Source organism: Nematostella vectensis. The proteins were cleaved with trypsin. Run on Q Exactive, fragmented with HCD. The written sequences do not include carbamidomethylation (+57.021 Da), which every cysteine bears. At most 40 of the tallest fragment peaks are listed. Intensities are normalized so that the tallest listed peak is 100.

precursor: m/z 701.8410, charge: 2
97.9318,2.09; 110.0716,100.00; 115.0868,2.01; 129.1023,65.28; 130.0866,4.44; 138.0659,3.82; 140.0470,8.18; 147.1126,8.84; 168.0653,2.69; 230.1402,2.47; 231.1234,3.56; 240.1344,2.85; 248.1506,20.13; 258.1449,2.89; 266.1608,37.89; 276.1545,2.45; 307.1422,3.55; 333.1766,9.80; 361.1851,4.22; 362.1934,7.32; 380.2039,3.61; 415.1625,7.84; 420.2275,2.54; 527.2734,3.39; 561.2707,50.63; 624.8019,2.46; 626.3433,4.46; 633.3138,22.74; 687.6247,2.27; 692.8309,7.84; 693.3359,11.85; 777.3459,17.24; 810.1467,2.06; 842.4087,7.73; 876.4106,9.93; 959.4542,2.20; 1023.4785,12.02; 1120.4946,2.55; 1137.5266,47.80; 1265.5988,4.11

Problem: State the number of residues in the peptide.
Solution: The peptide has 12 residues.

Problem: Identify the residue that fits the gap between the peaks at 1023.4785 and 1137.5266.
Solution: The gap amounts to 114.0481; the matching residue is asparagine (N) at residue mass 114.0429.

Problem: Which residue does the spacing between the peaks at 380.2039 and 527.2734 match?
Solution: Subtraction gives 147.0695, which matches the residue mass of phenylalanine (F) (147.0684).

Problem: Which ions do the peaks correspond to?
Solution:
  147.1126 y1 +K
  276.1545 y2 +E
  333.1766 y3 +G
  561.2707 y5 +PM
  777.3459 y7 +SE
  876.4106 y8 +V
  1023.4785 y9 +F
  1137.5266 y10 +N
  633.3138 y11++ +K
  266.1608 b2 +HK
  380.2039 b3 +N
  527.2734 b4 +F
  626.3433 b5 +V
  842.4087 b7 +SE
  129.1023 y1-H2O
  130.0866 y1-NH3
  258.1449 y2-H2O
  1120.4946 y10-NH3
  624.8019 y11-NH3++
  248.1506 b2-H2O
  362.1934 b3-H2O
  692.8309 precursor-H2O++
  693.3359 precursor-NH3++
  361.1851 int(NFV)
  415.1625 int(EPMG)
  110.0716 imm. H

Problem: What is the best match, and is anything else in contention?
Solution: HKNFVSEPMGEK
Est. probability: 99%

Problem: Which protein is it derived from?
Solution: Barrier-to-autointegration factor-like protein (NEMVEDRAFT_v1g167466, A7S7R7), residues 8 to 19.

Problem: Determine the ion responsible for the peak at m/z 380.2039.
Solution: The m/z 380.2039 peak is b3, meaning the first 3 residues (HKN), charge 1+.

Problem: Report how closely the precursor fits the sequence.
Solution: Theory gives m/z 701.8428; the error is then -2.6 ppm.